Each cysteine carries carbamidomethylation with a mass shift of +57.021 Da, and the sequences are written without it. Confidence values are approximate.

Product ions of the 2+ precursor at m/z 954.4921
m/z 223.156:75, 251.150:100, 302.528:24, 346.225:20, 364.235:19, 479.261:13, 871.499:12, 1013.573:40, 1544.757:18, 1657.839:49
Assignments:
871.499  y9
1013.573  y11
1544.757  y16
1657.839  y17
251.150  b2
364.235  b3
479.261  b4
346.225  b3-H2O
223.156  a2
Candidate: HLIDEATDAAAVGDLAGLR
Probability correct: 90%
Lower-ranked matches: none close
Mods: none
Intensity explained: 94%
Observed mass: 1906.970 Da
Residues the ladder does not order: H1-L2, E5-D8, A11-R19

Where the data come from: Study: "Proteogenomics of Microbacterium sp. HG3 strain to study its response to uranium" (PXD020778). Sample origin: Microbacterium sp. Experimental condition: strain: HG3. The peptides come from proteins digested with trypsin. The spectra were recorded on Q Exactive HF.